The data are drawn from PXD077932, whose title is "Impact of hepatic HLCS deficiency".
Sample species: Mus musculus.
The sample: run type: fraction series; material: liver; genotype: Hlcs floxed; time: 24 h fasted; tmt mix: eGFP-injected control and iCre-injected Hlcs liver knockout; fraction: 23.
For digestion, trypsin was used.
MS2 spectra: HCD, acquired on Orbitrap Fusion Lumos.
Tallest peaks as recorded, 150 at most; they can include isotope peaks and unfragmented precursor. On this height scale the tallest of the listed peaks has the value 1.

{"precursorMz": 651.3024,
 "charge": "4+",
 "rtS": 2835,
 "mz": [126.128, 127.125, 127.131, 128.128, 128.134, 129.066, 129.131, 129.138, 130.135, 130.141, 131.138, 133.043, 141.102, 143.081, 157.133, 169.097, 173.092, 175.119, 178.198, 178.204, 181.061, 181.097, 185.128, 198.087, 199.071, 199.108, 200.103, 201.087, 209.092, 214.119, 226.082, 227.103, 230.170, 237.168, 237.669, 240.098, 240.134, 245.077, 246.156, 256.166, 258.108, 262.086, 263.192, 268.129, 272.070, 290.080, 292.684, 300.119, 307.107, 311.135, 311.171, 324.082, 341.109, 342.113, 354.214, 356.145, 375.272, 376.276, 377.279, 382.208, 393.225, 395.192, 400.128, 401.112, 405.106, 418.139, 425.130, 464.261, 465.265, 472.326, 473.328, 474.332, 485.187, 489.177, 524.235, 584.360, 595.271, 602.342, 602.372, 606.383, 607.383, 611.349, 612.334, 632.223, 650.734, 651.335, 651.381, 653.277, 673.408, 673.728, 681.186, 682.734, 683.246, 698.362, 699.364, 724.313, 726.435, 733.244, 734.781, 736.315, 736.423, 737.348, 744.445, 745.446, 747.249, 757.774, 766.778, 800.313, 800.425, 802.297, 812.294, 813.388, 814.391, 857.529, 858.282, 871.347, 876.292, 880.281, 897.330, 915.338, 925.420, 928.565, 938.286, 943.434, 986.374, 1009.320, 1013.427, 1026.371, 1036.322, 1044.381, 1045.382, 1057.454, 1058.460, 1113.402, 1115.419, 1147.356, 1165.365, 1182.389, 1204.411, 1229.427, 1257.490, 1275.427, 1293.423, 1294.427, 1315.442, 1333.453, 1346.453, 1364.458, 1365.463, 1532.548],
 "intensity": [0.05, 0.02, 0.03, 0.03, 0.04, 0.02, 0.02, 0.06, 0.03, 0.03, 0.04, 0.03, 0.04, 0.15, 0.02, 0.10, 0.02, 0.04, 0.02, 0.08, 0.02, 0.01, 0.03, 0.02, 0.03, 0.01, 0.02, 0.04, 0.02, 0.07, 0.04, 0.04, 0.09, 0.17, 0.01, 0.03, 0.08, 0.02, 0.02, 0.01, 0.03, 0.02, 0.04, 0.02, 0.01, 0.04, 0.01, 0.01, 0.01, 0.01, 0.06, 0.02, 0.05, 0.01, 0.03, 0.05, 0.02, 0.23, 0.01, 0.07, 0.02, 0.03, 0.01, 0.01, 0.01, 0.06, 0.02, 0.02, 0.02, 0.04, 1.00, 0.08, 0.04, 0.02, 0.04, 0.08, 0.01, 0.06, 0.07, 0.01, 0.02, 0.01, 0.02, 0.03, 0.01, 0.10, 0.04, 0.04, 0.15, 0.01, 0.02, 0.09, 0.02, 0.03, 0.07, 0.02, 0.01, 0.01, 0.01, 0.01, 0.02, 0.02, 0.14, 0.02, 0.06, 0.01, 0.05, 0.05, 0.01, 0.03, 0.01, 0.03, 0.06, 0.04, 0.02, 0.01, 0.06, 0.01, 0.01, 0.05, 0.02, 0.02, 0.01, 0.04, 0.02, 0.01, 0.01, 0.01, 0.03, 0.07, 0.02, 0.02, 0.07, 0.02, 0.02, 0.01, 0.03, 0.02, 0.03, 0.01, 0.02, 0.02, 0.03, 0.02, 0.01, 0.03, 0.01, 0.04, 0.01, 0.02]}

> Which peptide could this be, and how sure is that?
- AAAPAPEEEM[Oxidation]DEC[Carbamidomethyl]EQALAAEPK[TMT6plex] (confidence 99%)

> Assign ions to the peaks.
126.128  reporter
127.125  reporter
127.131  reporter
128.128  reporter
128.134  reporter
129.131  reporter
129.138  reporter
130.135  reporter
130.141  reporter
131.138  reporter
133.043  immonium C(cam)
141.102  int(AP-CO)
143.081  b2
157.133  int(AL-CO)
169.097  int(AP)
173.092  int(AE-CO)
185.128  int(AL)
199.108  int(PE-CO)
200.103  int(QA)
201.087  int(AE)
209.092  int(PE-H2O)
214.119  b3
227.103  int(PE)
230.170  tag ion
237.168  y2^2
237.669  y2^2 M+1
240.098  int(EQ-H2O)
240.134  int(AAP)
245.077  int(DE)
256.166  int(ALA)
258.108  int(EQ)
262.086  int(EC[Carbamidomethyl]-CO)
272.070  int(EC[Carbamidomethyl]-H2O)
290.080  int(EC[Carbamidomethyl])
292.684  y3-H2O^2
311.171  b4
354.214  a5
356.145  int(PEE)
376.276  y1
377.279  y1 M+1
382.208  b5
395.192  int(PAPE)
400.128  int(C[Carbamidomethyl]EQ-H2O)
405.106  int(DEC[Carbamidomethyl])
418.139  int(C[Carbamidomethyl]EQ)
473.328  y2
474.332  y2 M+1
485.187  int(PEEE)
489.177  int(C[Carbamidomethyl]EQA)
524.235  int(PAPEE)
584.360  y3-H2O
602.372  y3
632.223  int(PEEEM[Oxidation])
653.277  int(PAPEEE)
673.408  y4
726.435  y5-H2O
737.348  b8
744.445  y5
745.446  y5 M+1
747.249  int(PEEEM[Oxidation]D)
857.529  y6
928.565  y7
1013.427  b10
1257.490  b12

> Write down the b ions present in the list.
b2, b3, b4, b5, b8, b10 and b12.

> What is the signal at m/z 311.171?
m/z 311.171, ion b4, the first 4 residues (AAAP), charge 1+.

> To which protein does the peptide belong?
Elongation factor 1-gamma (Eef1g, Q9D8N0), residues 254 to 275.